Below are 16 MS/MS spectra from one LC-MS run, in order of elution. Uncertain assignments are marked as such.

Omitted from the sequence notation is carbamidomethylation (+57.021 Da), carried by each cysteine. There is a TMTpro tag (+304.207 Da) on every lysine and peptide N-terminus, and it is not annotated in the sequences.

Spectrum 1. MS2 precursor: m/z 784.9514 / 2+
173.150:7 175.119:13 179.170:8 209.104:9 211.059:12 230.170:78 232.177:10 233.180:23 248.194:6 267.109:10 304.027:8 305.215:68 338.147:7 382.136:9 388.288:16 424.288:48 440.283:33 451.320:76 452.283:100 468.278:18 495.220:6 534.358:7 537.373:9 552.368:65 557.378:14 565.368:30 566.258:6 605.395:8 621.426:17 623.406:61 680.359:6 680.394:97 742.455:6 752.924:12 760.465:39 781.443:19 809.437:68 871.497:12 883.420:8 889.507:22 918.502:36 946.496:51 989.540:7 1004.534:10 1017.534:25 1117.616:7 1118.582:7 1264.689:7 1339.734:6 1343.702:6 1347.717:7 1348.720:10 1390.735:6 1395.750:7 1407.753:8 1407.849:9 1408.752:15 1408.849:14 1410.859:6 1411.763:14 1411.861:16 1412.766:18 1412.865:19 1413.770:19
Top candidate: FIDEHATK
Certainty: almost certain
Peaks accounted for: 452.283 b1; 680.394 b3; 451.320 y1; 305.215 intact tag; 809.437 b4; 552.368 y2; 623.406 y3; 946.496 b5; 424.288 a1; 760.465 y4; 918.502 a5; 565.368 b2; 1017.534 b6; 889.507 y5; 781.443 a4; 871.497 y5-H2O; 1004.534 y6; 267.109 internal EH; 382.136 internal DEH; 209.104 internal HA; 537.373 a2; 605.395 y3-H2O; 1117.616 y7; 338.147 internal EHA; 1118.582 b7; 989.540 a6; 534.358 y2-H2O; 495.220 internal IDEH; 742.455 y4-H2O

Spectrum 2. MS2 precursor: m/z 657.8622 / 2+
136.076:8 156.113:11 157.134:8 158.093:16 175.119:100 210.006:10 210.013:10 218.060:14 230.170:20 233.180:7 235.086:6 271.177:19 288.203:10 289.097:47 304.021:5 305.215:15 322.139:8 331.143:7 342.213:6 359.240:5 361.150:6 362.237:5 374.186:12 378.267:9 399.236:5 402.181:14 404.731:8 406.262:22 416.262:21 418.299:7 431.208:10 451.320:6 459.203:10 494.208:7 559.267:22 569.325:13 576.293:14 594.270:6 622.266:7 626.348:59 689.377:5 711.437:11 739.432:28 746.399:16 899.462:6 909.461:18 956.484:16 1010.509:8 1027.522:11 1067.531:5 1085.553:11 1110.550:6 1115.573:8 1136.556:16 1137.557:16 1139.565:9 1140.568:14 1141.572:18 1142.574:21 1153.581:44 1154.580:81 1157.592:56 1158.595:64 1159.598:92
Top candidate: TYGICGAIR
Certainty: almost certain
Peaks accounted for: 175.119 y1; 626.348 b3; 289.097 internal CGA; 739.432 b4; 406.262 b1; 559.267 y5-NH3; 416.262 y4; 271.177 y2-NH3; 909.461 y8; 956.484 b6; 158.093 y1-NH3; 746.399 y7; 305.215 intact tag; 402.181 internal ICGA; 576.293 y5; 569.325 b2; 1027.522 b7; 711.437 a4; 288.203 y2; 378.267 a1; 136.076 immonium Y; 331.143 internal GIC; 494.208 internal YGIC; 342.213 y3-NH3; 899.462 b5; 689.377 y6; 359.240 y3; 399.236 y4-NH3

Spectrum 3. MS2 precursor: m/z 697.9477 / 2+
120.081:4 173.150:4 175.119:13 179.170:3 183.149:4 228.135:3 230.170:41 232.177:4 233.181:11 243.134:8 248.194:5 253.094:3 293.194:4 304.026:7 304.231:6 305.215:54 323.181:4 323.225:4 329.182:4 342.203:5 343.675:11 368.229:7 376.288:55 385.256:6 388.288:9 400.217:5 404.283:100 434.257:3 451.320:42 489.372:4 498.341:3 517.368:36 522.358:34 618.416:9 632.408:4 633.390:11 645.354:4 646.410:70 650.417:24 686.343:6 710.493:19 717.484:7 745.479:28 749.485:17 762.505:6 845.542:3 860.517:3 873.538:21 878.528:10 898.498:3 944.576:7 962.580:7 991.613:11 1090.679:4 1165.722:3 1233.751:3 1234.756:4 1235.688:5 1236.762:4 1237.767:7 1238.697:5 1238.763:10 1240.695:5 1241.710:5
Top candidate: VIEVQAK
Certainty: almost certain
Peaks accounted for: 404.283 b1; 646.410 b3; 376.288 a1; 305.215 intact tag; 451.320 y1; 517.368 b2; 522.358 y2; 745.479 b4; 650.417 y3; 873.538 b5; 749.485 y4; 633.390 y3-NH3; 991.613 y6; 878.528 y5; 618.416 a3; 243.134 internal IE; 944.576 b6; 717.484 a4; 342.203 internal IEV; 632.408 y3-H2O; 489.372 a2; 845.542 a5; 860.517 y5-H2O; 228.135 internal VQ

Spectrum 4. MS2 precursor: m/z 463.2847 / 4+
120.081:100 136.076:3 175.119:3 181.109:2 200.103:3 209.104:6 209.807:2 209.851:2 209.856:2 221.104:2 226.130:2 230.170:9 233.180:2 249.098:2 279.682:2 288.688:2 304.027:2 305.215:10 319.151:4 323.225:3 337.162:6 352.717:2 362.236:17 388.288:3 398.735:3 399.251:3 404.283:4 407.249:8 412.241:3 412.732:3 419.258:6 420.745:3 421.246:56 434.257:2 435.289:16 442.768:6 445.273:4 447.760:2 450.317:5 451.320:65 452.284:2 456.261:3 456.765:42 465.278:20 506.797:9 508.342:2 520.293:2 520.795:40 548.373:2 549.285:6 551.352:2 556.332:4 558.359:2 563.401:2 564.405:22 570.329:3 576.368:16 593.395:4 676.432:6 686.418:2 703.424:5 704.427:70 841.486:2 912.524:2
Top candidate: GTLQHAQVFLK
Certainty: almost certain
Peaks accounted for: 120.081 immonium F; 704.427 b4; 451.320 y1; 421.246 b5++; 456.765 b6++; 520.795 b7++; 564.405 y2; 362.236 b1; 576.368 b3; 435.289 a2; 305.215 intact tag; 676.432 a4; 209.104 internal HA; 337.162 internal QHA; 445.273 b2-H2O; 412.241 b5-H2O++; 412.732 b5-NH3++; 570.329 b8++; 200.103 internal AQ; 841.486 b5; 548.373 a3; 686.418 b4-H2O; 181.109 internal HA-CO; 558.359 b3-H2O; 447.760 b6-H2O++; 912.524 b6

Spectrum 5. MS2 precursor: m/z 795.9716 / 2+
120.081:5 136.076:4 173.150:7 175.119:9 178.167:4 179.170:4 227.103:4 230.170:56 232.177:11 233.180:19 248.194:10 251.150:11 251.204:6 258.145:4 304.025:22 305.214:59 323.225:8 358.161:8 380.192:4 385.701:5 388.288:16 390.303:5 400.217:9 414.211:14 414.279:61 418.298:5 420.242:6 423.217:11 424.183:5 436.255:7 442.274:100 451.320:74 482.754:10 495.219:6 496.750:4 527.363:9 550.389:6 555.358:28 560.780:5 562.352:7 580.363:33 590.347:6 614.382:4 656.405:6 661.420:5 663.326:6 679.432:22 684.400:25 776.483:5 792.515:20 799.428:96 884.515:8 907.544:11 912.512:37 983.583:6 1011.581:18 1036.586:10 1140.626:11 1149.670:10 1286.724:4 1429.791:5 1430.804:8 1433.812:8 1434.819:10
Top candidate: HLEDLVEK
Certainty: almost certain
Peaks accounted for: 442.274 b1; 799.428 b4; 451.320 y1; 414.279 a1; 305.214 intact tag; 912.512 b5; 580.363 y2; 555.358 b2; 684.400 b3; 679.432 y3; 792.515 y4; 1011.581 b6; 1140.626 b7; 907.544 y5; 1149.670 y7; 1036.586 y6; 527.363 a2; 400.217 b4++; 358.161 internal LED; 884.515 a5; 562.352 y2-H2O; 656.405 a3; 983.583 a6; 661.420 y3-H2O

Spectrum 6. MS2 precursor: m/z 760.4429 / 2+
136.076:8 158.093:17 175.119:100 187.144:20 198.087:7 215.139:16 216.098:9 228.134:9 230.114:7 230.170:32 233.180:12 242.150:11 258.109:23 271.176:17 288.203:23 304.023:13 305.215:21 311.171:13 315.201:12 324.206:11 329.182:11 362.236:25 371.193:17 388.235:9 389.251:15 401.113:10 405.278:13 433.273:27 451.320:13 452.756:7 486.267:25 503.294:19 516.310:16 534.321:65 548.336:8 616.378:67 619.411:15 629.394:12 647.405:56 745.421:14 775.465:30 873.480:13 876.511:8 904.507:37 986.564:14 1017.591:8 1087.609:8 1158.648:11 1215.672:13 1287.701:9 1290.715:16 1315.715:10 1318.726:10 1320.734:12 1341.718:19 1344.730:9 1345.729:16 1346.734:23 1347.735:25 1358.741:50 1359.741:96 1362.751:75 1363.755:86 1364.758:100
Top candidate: GATIQELNTIR
Certainty: almost certain
Peaks accounted for: 175.119 y1; 616.378 y5; 534.321 b3; 647.405 b4; 904.507 b6; 775.465 b5; 433.273 b2; 362.236 b1; 486.267 y4-NH3; 258.109 internal QE; 288.203 y2; 305.215 intact tag; 187.144 internal TI-CO; 503.294 y4; 158.093 y1-NH3; 271.176 y2-NH3; 371.193 internal IQE; 215.139 internal TI; 516.310 b3-H2O; 389.251 y3; 619.411 a4; 986.564 y8; 745.421 y6; 405.278 a2; 873.480 y7; 311.171 internal LNT-H2O; 629.394 b4-H2O; 329.182 internal LNT; 242.150 internal IQ; 1158.648 y10; 228.134 internal LN; 216.098 internal NT; 1087.609 y9; 1017.591 b7; 876.511 a6; 230.114 internal QE-CO; 198.087 internal NT-H2O

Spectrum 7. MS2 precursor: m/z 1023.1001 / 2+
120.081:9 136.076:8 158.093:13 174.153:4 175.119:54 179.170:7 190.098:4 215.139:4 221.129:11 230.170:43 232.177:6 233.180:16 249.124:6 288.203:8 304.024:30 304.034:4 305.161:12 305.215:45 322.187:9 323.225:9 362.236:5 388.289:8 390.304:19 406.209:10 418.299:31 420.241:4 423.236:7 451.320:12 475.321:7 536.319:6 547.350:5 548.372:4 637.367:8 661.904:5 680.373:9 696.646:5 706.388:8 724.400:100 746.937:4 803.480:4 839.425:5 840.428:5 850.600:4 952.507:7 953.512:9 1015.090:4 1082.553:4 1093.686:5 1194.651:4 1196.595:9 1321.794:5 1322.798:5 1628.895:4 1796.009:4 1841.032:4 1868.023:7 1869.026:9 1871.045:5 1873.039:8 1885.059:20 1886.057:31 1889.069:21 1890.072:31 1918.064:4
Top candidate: IKNEIDSTLTFR
Certainty: almost certain
Peaks accounted for: 724.400 y6; 175.119 y1; 305.215 intact tag; 418.299 b1; 390.304 a1; 158.093 y1-NH3; 305.161 y2-NH3; 221.129 internal TF-CO; 406.209 y3-NH3; 322.187 y2; 120.081 immonium F; 637.367 y5; 706.388 y6-H2O; 952.507 y8; 423.236 y3; 249.124 internal TF; 536.319 y4; 1322.798 b6 M+1; 547.350 internal KN; 839.425 y7; 1321.794 b6; 1093.686 b4; 850.600 b2; 215.139 internal TL

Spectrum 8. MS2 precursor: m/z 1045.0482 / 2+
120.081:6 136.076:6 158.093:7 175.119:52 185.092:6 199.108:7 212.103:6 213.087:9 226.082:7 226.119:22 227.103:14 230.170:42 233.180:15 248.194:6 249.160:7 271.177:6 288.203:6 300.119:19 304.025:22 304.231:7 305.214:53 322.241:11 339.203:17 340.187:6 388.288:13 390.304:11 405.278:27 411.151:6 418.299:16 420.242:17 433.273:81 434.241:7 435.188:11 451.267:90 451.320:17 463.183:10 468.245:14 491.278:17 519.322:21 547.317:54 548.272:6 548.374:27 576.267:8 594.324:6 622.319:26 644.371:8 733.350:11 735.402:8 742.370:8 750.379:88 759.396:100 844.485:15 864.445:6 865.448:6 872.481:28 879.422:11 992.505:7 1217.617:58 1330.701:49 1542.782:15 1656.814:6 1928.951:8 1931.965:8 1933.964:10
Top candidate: QNPDIPQLEPSDYLR
Certainty: almost certain
Peaks accounted for: 759.396 b4; 451.267 y3; 750.379 y6; 433.273 b1; 1217.617 y10; 547.317 b2; 305.214 intact tag; 175.119 y1; 1330.701 y11; 872.481 b5; 405.278 a1; 226.119 internal PQ; 519.322 a2; 300.119 internal PSD; 339.203 internal IPQ; 1542.782 y13; 844.485 a5; 468.245 internal PQLE; 227.103 internal EP; 879.422 y7; 733.350 y6-NH3; 463.183 internal PSDY; 213.087 internal PD; 644.371 b3; 742.370 b4-NH3; 576.267 internal PSDYL; 434.241 y3-NH3; 992.505 y8; 199.108 internal EP-CO; 158.093 y1-NH3; 212.103 internal NP; 340.187 internal LEP; 136.076 immonium Y; 288.203 y2; 185.092 internal PS; 1656.814 y14; 271.177 y2-NH3

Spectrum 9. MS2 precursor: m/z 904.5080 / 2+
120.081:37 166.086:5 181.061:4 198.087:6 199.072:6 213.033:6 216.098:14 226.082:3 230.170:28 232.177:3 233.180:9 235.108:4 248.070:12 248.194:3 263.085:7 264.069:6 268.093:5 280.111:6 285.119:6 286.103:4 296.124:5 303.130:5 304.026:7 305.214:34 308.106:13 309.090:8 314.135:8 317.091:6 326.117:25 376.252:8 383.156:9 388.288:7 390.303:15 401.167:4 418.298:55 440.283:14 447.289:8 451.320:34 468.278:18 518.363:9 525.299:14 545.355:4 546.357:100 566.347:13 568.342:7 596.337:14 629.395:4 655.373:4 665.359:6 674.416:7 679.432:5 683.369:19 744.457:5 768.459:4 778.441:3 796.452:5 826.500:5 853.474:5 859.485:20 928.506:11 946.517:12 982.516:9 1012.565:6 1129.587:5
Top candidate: YGASIGEFIDK
Certainty: almost certain
Peaks accounted for: 120.081 immonium F; 305.214 intact tag; 451.320 y1; 683.369 b4; 468.278 b1; 596.337 b3; 525.299 b2; 216.098 internal GAS; 440.283 a1; 566.347 y2; 982.516 b7; 568.342 a3; 1012.565 y6; 665.359 b4-H2O; 198.087 internal GAS-H2O; 796.452 b5; 853.474 b6; 679.432 y3; 1129.587 b8; 826.500 y4; 655.373 a4; 768.459 a5; 778.441 b5-H2O

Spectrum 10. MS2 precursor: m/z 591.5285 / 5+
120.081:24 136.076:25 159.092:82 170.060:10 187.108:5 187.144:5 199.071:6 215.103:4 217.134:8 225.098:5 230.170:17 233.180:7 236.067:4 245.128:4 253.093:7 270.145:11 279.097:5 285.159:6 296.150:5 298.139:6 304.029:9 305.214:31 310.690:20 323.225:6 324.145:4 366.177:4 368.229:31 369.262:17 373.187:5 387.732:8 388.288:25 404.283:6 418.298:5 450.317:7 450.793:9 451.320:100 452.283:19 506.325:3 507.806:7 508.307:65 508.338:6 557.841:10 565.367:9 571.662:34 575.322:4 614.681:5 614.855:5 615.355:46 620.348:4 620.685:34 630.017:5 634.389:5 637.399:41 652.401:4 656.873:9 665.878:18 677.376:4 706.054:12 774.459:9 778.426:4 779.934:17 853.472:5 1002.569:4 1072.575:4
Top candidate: KYDVDTLDM[Oxidation]VFLDHWK
Certainty: highly likely
Peaks accounted for: 451.320 y1; 159.092 immonium W; 508.307 b3++; 615.355 b5++; 637.399 y2; 305.214 intact tag; 136.076 immonium Y; 120.081 immonium F; 310.690 y2-NH3++; 665.878 b6++; 369.262 b1++; 779.934 b8++; 557.841 b4++; 774.459 y3; 450.793 b2++; 656.873 b6-H2O++; 387.732 y3++; 253.093 internal DH; 279.097 internal YD; 296.150 internal HW-CO; 225.098 internal DH-CO; 187.108 internal DV-CO; 366.177 internal LDH; 324.145 internal HW; 215.103 internal DV; 1002.569 y5; 575.322 y6++

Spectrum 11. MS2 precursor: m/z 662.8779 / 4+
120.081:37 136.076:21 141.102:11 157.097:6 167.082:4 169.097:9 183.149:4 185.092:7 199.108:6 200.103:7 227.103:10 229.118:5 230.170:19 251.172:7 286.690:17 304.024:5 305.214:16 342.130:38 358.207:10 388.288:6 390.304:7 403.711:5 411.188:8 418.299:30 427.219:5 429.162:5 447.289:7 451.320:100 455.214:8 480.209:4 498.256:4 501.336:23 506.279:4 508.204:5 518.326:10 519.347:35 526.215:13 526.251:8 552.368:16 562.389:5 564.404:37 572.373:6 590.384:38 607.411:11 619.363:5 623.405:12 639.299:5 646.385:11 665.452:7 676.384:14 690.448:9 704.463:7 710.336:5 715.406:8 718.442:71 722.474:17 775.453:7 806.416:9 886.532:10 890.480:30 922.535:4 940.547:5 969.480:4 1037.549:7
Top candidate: LTAQPAPSPEDLALSMGTIK
Certainty: almost certain
Peaks accounted for: 451.320 y1; 718.442 b4; 342.130 internal PED; 590.384 b3; 564.404 y2; 519.347 b2; 418.299 b1; 501.336 b2-H2O; 722.474 y4; 305.214 intact tag; 526.215 internal PSPED; 141.102 internal PA-CO; 886.532 b6; 227.103 internal PE; 169.097 internal PA; 690.448 a4; 455.214 internal PEDL; 526.251 internal PEDLA; 411.188 internal PSPE; 704.463 y4-H2O; 200.103 internal AQ; 665.452 y3; 185.092 internal PS; 390.304 a1; 572.373 b3-H2O; 157.097 internal PS-CO; 199.108 internal PE-CO; 229.118 internal DL; 562.389 a3; 940.547 y6; 429.162 internal SPED; 639.299 internal PSPEDL; 167.082 internal PS-H2O; 922.535 y6-H2O

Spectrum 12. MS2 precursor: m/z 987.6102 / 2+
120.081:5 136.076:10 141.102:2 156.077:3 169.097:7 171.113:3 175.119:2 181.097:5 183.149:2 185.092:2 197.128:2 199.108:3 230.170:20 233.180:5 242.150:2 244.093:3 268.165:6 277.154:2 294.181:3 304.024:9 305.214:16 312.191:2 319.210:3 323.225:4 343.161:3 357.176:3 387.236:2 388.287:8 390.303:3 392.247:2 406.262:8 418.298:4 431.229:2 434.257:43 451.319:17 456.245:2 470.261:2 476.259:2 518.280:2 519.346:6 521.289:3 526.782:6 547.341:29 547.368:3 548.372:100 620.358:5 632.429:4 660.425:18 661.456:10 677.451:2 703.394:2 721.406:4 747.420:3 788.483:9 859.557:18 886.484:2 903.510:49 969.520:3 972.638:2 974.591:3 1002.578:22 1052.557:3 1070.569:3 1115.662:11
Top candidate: EILQDVLPTLPK
Certainty: almost certain
Peaks accounted for: 548.372 y2; 903.510 b5; 434.257 b1; 547.341 b2; 1002.578 b6; 660.425 b3; 859.557 y5; 451.319 y1; 305.214 intact tag; 1115.662 b7; 661.456 y3; 788.483 b4; 406.262 a1; 519.346 a2; 181.097 internal PT-H2O; 632.429 a3; 171.113 internal PT-CO; 244.093 internal QD; 294.181 internal LPT-H2O; 357.176 internal LQD; 199.108 internal PT; 343.161 internal QDV; 972.638 y6; 456.245 internal LQDV; 242.150 internal LQ; 886.484 b5-NH3; 470.261 internal ILQD; 312.191 internal LPT

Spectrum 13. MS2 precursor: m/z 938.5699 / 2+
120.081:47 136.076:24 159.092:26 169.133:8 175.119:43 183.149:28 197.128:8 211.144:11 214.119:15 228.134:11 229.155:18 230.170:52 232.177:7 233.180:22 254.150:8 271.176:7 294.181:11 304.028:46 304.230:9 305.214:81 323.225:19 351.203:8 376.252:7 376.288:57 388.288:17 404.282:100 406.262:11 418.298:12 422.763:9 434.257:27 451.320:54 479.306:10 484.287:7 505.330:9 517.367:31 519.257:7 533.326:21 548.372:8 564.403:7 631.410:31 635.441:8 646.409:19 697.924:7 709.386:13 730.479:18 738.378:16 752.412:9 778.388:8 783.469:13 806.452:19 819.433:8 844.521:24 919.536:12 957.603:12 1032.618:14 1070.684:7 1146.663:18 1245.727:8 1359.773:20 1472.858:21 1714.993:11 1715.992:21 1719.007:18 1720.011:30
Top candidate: VINVNLIGTFNVIR
Certainty: almost certain
Peaks accounted for: 404.282 b1; 305.214 intact tag; 376.288 a1; 120.081 immonium F; 175.119 y1; 517.367 b2; 631.410 b3; 844.521 b5; 1472.858 y13; 1359.773 y12; 806.452 y7; 730.479 b4; 1146.663 y10; 1032.618 y9; 957.603 b6; 919.536 y8; 1245.727 y11; 271.176 y2-NH3; 484.287 y4-NH3; 1070.684 b7

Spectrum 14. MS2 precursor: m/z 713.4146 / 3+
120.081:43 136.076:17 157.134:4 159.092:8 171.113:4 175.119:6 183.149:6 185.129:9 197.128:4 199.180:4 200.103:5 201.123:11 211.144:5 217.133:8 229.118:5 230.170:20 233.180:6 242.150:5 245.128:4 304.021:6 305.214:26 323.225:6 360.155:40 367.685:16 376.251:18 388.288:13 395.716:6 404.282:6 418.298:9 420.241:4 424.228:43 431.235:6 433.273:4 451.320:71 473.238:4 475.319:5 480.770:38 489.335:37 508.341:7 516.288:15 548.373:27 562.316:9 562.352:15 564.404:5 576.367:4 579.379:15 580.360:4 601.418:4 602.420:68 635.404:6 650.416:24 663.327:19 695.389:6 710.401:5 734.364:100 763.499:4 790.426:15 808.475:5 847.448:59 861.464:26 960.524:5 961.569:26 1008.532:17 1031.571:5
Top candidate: DDGAAILAAVSSIAQK
Certainty: almost certain
Peaks accounted for: 734.364 b5; 451.320 y1; 847.448 b6; 305.214 intact tag; 650.416 y3; 663.327 b4; 562.352 y2-NH3; 579.379 y2; 960.524 b7; 200.103 internal GAA; 242.150 internal AAV; 1031.571 b8; 763.499 y4; 420.241 b1

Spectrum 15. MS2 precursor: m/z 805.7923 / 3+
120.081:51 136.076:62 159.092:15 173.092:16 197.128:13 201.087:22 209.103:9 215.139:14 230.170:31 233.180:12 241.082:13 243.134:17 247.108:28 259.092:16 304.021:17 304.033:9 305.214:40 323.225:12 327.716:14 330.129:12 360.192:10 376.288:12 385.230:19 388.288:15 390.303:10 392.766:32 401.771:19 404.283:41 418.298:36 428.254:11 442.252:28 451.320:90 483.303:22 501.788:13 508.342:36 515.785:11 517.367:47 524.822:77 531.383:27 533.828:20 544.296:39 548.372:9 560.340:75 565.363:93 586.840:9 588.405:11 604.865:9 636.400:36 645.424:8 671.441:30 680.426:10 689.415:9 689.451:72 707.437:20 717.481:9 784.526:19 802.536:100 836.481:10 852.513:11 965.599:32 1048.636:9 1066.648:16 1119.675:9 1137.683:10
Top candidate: LLGTIYTAAEEIEAAGGK
Certainty: almost certain
Peaks accounted for: 802.536 b5; 565.363 y3; 451.320 y1; 689.451 b4; 136.076 immonium Y; 305.214 intact tag; 508.342 y2; 418.298 b1; 636.400 y4; 965.599 b6; 671.441 b4-H2O; 531.383 b2; 201.087 internal AE; 707.437 y5; 784.526 b5-H2O; 243.134 internal EI; 259.092 internal EE; 1066.648 b7; 173.092 internal TA; 215.139 internal TI; 241.082 internal EE-H2O; 197.128 internal TI-H2O; 330.129 internal AEE; 588.405 b3; 836.481 y6; 390.303 a1; 1137.683 b8; 1048.636 b7-H2O; 1119.675 b8-H2O

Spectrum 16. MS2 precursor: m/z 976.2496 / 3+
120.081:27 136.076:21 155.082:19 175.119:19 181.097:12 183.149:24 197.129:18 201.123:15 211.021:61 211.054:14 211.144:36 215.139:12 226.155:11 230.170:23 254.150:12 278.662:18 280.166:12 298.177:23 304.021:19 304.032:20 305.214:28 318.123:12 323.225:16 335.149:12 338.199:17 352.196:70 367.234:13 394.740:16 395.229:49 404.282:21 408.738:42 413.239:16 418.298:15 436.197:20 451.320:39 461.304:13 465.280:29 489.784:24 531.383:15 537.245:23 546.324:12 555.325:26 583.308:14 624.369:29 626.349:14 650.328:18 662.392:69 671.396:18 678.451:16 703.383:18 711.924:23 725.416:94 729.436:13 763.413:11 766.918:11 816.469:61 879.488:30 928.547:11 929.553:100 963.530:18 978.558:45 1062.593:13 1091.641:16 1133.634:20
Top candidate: HNFILPTLTVLSTLTLPLSSQLIT
Certainty: about even
Peaks accounted for: 929.553 b5; 352.196 b3++; 662.392 b9-H2O++; 816.469 b4; 408.738 b4++; 465.280 b5++; 305.214 intact tag; 120.081 immonium F; 555.325 b7-H2O++; 298.177 internal PLS; 711.924 b10-H2O++; 703.383 b3; 278.662 b2++; 671.396 b9++; 413.239 internal PTLT; 626.349 internal PLSSQL; 215.139 y2-H2O; 280.166 internal PLS-H2O

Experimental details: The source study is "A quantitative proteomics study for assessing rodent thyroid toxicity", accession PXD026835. The sample analysed here came from Rattus norvegicus. Tissue lysed in RIPA buffer with inhibitors; SP3 digestion with trypsin; TMTpro 16-plex labelling; two fractions; nano-LC (UltiMate 3000, NanoMate ESI) on Q Exactive HF, top-15 data-dependent acquisition. The sample: strain: Wistar (RjHan:WI), male; material: liver; fraction: 1. The sample was digested using trypsin. The measurements used Q Exactive HF as the mass spectrometer and HCD for fragmentation.